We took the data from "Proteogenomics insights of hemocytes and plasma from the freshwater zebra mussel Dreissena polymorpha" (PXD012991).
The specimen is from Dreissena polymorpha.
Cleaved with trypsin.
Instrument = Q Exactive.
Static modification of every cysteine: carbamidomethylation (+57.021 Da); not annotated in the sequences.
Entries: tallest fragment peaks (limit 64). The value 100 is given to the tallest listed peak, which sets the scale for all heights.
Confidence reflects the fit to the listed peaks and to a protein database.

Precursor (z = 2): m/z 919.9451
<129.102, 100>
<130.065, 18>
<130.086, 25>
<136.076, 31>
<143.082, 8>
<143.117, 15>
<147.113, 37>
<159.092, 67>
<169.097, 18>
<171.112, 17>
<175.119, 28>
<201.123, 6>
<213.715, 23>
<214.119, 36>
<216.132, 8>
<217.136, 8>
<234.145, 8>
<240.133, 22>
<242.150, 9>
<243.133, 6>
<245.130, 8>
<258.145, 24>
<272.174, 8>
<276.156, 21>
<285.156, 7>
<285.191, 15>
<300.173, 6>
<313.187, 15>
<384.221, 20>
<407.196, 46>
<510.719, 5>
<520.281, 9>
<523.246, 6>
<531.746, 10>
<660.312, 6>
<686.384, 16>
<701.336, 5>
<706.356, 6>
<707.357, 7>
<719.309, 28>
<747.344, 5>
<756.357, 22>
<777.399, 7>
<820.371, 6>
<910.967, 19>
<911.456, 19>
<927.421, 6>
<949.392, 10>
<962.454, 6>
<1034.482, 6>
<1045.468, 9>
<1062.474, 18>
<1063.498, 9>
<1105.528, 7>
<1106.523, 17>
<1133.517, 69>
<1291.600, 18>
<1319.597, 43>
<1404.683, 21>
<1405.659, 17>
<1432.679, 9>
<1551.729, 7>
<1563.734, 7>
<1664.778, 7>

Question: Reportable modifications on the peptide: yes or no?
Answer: No, none to report.

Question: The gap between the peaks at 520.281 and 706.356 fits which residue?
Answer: Between the peaks lies a gap of 186.075, matching tryptophan (W), for which the residue mass is 186.079.

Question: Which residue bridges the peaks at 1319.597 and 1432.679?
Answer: The difference is 113.082, which corresponds to leucine or isoleucine (L/I), residue mass 113.084.

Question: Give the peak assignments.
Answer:
y1: 147.113
y2: 276.156
y3: 407.196
y4: 520.281
y5: 706.356
y6: 777.399
b6: 719.309
b8: 949.392
b9: 1062.474
b9++: 531.746
b10: 1133.517
b11: 1319.597
b11++: 660.312
b12: 1432.679
b13: 1563.734
y1-H2O: 129.102
y1-NH3: 130.086
y2-H2O: 258.145
b9-NH3: 1045.468
a10: 1105.528
a11: 1291.600
a12: 1404.683
int. IM-CO: 217.136
int. IM: 245.130
int. WI-CO: 272.174
int. WI: 300.173
immonium W: 159.092

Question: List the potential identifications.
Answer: FNRDADETIAWIMEK (99%)

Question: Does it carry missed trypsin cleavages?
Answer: n = 1; after R3.

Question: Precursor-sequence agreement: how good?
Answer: The theoretical m/z is 919.9407, which gives an error of +4.8 ppm.

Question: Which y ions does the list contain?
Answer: y1, y2, y3, y4, y5 and y6.

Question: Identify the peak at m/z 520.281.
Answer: Peak at m/z 520.281, assigned y4: the last 4 residues (IMEK), charge 1+.